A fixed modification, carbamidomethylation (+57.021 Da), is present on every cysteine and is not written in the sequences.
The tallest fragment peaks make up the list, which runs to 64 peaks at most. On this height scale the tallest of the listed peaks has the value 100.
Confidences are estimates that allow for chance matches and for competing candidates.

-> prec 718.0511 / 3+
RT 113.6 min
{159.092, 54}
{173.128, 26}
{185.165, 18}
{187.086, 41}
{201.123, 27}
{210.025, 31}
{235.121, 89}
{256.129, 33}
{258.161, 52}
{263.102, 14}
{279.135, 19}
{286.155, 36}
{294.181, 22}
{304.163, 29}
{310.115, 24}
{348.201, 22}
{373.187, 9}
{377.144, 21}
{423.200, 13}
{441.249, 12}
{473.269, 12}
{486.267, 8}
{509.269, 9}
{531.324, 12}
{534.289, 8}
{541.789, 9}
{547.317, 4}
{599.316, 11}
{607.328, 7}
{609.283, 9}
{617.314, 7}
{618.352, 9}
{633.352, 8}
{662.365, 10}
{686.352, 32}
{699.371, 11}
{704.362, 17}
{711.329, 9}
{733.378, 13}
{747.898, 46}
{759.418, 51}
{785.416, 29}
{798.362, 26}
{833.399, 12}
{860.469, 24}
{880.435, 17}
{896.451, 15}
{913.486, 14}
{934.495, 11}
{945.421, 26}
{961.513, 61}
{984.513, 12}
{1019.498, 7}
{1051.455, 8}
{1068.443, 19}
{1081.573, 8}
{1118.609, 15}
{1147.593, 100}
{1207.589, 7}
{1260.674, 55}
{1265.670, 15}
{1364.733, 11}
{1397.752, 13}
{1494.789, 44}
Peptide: VWSVSVPHLWTTPMGISVR
Match confidence: 99%
Modified residues: none
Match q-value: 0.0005
Source protein: Cholesteryl ester transfer protein (LOC106560849, A0A1S3KM58)
Protein positions: 345-363
Observed mass: 2151.131 Da
Explained peaks: {"imm. W": 159.092, "IS-CO internal": 173.128, "IS internal": 201.123, "PH internal": 235.121, "a2": 258.161, "b2": 286.155, "PHL internal": 348.201, "b3": 373.187, "y5": 531.324, "y6": 662.365, "y12++": 699.371, "y13++": 747.898, "y7": 759.418, "y8": 860.469, "y9": 961.513, "y10": 1147.593, "y11": 1260.674, "y13": 1494.789}

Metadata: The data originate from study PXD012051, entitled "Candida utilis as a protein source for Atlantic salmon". This sample is of Salmo salar origin. Sample conditions: material: blood plasma. The digestion used trypsin. Run on Q Exactive.